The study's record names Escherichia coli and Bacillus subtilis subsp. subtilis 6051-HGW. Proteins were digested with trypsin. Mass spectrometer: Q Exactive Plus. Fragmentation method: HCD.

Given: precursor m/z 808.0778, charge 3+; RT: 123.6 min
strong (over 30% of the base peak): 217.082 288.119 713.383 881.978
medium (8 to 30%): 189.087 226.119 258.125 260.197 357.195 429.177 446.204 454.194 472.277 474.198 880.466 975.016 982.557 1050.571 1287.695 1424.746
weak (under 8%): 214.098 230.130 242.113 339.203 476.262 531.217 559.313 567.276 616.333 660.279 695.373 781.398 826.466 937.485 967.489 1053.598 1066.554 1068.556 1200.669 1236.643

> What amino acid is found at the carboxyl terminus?
That is lysine (K).

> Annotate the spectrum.
189.087	a2
217.082	b2
226.119	PQ internal
230.130	AW-CO internal
242.113	PGS internal
258.125	AW internal
260.197	y2
288.119	b3
339.203	PQL internal
357.195	y7^2
446.204	a4
454.194	PGSPD internal
472.277	y4
474.198	b4
476.262	PQLH internal
559.313	y5
567.276	PGSPDL internal
616.333	y6
660.279	b5
695.373	y7-H2O
713.383	y7
826.466	y8
881.978	y17^2
975.016	y18^2
982.557	y10
1053.598	y11
1200.669	y12
1287.695	y13
1424.746	y14

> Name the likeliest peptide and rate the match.
SEAWWPQLHSFAVGLPGSPDLK, near certain

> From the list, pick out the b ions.
b2, b3, b4 and b5.

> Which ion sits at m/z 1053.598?
The peak at m/z 1053.598 is y11: the last 11 residues (AVGLPGSPDLK), charge 1+.

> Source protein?
Asparagine synthetase B [glutamine-hydrolyzing] (asnB, P22106, Escherichia coli), residues 261 to 282.

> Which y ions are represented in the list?
y2, y4, y5, y6, y7, y8, y10, y11, y12, y13, y14, y17 and y18.